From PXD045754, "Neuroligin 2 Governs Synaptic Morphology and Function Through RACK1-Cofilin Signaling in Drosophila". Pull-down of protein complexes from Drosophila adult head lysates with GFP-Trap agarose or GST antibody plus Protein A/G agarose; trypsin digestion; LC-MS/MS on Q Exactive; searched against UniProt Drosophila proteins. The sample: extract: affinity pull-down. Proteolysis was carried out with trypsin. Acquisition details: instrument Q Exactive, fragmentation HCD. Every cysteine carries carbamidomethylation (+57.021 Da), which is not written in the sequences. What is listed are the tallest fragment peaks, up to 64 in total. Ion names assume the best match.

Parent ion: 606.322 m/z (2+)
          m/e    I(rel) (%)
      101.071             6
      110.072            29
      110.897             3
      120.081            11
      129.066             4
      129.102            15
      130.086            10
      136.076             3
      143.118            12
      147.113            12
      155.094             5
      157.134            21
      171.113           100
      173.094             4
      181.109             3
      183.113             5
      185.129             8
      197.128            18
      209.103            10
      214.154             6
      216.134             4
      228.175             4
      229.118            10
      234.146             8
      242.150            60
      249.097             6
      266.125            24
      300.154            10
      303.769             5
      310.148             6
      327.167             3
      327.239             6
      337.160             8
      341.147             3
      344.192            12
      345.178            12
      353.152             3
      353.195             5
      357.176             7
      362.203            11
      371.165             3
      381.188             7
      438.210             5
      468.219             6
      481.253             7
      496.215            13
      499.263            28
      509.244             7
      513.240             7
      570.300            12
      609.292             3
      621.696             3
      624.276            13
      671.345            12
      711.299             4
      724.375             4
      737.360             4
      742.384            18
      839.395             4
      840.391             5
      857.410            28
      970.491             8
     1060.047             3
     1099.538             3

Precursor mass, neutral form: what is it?
Evaluating 2 × (m/z − 1.00728) gives 1210.629 Da.

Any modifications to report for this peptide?
No, nothing to report.

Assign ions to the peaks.
147.113 [y1]; 234.146 [y2]; 362.203 [y3]; 499.263 [y4]; 570.300 [y5]; 671.345 [y6]; 742.384 [y7]; 857.410 [y8]; 970.491 [y9]; 171.113 [b2]; 242.150 [b3]; 129.102 [y1-H2O]; 130.086 [y1-NH3]; 216.134 [y2-H2O]; 344.192 [y3-H2O]; 345.178 [y3-NH3]; 481.253 [y4-H2O]; 724.375 [y7-H2O]; 839.395 [y8-H2O]; 840.391 [y8-NH3]; 143.118 [a2]; 214.154 [a3]; 129.066 [int(GA)]; 157.134 [int(AL-CO)]; 181.109 [int(AH-CO)]; 185.129 [int(AL)]; 209.103 [int(AH)]; 229.118 [int(LD)]; 266.125 [int(HQ)]; 300.154 [int(ALD)]; 337.160 [int(AHQ)]; 357.176 [int(GALD)]; 381.188 [int(ATAH)]; 438.210 [int(TAHQ)]; 101.071 [Q immonium]; 110.072 [H immonium]

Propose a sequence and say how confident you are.
LGALDATAHQSK
Posterior probability: 99%